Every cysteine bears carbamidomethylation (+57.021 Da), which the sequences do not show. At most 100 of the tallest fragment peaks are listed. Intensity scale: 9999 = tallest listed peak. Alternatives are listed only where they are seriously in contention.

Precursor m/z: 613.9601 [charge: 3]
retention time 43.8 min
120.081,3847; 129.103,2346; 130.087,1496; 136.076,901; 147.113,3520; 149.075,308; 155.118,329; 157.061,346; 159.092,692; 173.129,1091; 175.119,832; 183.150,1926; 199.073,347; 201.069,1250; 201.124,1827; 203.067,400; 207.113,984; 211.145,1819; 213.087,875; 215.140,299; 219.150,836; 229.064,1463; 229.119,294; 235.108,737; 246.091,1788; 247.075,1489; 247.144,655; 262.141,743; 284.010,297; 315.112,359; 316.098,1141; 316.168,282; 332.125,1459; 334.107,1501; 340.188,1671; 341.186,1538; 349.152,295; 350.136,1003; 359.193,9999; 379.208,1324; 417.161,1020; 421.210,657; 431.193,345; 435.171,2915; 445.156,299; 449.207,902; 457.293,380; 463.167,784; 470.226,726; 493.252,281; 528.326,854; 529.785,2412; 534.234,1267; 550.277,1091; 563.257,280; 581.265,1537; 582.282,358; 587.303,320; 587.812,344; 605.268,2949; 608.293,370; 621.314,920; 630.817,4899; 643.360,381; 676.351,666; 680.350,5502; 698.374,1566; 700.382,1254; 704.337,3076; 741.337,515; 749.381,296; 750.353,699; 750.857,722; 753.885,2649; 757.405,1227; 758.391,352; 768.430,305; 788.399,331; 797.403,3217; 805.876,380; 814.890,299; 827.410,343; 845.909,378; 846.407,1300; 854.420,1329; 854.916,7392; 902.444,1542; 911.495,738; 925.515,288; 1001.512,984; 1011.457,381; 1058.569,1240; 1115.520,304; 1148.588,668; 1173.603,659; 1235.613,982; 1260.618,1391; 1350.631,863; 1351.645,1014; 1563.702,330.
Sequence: MN(deam)SFVSDFGRPLEPDK
Probability correct: 98%
Alternative assignments: none
Mass error: +4.1 ppm; Backbone bonds with an ion: 12 of 15; Observed mass: 1838.858 Da
Peak labels: Imm-F at 120.08, y1-18 at 129.10, y1-17 at 130.09, y1 at 147.11, int. PL-28 at 183.15, int. N(deam)S at 203.07, int. SF-28 at 207.11, int. PL at 211.15, int. PD at 213.09, int. FV-28 at 219.15, b2-18 at 229.06, int. SF at 235.11, b2 at 247.08, int. FV at 247.14, y2 at 262.14, b3-18 at 316.10, int. N(deam)SF-18 at 332.13, b3 at 334.11, int. PLE at 340.19, y3-18 at 341.19, int. N(deam)SF at 350.14, y3 at 359.19, int. SFVS at 421.21, int. N(deam)SFV at 449.21, b4-18 at 463.17, y4-18 at 470.23, y9^2+ at 529.79, y10^2+ at 587.30, y11^2+ at 630.82, y12^2+ at 680.35, y6 at 698.37, b13^2+ at 741.34, y13^2+ at 753.89, y14-18^2+ at 788.40, y14^2+ at 797.40, y15-18^2+ at 845.91, y15-17^2+ at 846.41, y15^2+ at 854.92, y8 at 911.50, y9 at 1058.57, y10 at 1173.60, y11 at 1260.62

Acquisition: Sample species: Homo sapiens. The proteins underwent trypsin digestion. Precursors were fragmented using HCD.